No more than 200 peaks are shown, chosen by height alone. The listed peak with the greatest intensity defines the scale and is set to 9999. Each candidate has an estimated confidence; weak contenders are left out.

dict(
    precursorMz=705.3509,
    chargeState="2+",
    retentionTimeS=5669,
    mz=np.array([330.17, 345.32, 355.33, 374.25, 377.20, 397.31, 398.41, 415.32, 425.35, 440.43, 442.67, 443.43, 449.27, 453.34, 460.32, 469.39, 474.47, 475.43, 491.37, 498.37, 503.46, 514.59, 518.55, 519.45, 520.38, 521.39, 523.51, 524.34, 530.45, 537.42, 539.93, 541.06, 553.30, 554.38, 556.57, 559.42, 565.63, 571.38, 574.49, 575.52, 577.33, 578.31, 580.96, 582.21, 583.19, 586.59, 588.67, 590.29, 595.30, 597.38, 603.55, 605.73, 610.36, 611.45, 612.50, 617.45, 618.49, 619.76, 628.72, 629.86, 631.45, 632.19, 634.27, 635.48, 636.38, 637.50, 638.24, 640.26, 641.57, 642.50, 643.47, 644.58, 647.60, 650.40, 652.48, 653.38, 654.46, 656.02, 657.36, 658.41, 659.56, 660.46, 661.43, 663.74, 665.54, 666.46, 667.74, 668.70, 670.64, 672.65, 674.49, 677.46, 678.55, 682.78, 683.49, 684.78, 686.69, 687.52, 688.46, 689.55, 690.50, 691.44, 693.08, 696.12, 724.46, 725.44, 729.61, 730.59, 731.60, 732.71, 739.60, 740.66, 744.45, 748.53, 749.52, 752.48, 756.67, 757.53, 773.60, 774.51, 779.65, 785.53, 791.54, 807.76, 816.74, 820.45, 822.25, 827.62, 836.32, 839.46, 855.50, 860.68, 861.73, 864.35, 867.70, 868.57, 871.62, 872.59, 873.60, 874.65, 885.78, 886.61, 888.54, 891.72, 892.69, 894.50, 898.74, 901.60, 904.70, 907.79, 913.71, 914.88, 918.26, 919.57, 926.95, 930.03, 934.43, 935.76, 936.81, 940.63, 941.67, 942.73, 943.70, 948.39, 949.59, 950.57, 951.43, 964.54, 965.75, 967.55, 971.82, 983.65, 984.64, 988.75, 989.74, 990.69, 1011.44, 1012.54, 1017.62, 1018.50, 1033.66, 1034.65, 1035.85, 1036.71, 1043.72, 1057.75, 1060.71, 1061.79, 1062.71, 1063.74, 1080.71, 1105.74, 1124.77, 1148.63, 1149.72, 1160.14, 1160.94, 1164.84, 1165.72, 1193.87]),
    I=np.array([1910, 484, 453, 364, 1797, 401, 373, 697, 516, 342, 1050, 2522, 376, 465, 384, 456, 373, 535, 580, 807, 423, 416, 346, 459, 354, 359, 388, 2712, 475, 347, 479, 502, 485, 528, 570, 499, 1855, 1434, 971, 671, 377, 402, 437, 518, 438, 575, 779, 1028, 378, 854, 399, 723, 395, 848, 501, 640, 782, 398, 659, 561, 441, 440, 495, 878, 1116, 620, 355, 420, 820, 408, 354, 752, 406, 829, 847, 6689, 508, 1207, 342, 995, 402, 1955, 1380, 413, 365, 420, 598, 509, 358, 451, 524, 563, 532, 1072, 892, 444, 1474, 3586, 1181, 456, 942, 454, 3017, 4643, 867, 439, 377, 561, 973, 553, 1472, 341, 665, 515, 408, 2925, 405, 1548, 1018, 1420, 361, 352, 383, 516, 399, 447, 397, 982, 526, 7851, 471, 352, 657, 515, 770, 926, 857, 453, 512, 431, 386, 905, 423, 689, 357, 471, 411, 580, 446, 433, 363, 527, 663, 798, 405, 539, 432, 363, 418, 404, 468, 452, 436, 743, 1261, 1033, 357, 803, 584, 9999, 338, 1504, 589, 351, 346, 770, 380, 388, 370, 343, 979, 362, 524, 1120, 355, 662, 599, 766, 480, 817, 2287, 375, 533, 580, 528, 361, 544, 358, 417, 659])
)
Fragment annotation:
y3	377.20
y4	524.34
y5	653.38
y6	752.48
y7	839.46
y8	967.55
y9	1080.71
y10 2+	597.38
b3	330.17
b4	443.43
b5	571.38
b6	658.41
b7	757.53
b8	886.61
b9	1033.66
y5-NH3	636.38
b4-H2O	425.35
b5-NH3	554.38
b8-H2O	868.57
a4	415.32
precursor-H2O 2+	696.12
y5 iso1	654.46
b6 iso1	659.56
b9 iso1	1034.65
Peptide call: TDLIQSVEFSDR (confidence 99%)
Modifications: none
Monoisotopic mass: 1408.6834 Da
Share of listed intensity explained: 34%
Backbone bonds with an ion: 8 of 11
Protein's organism: Bacillus subtilis
Residues whose order the peaks leave open: T1-D2, S10-R12

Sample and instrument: Biological source: Bacillus subtilis subsp. subtilis str. 168. Conditions of this sample: strain: 168 trp+; material: cells; extract: trypsin digest; method: LTQ Orbitrap Elite, CID. The peptides come from proteins digested with trypsin. The fragments were produced by CID. MS2 resolution: low (0.5 m/z tolerance).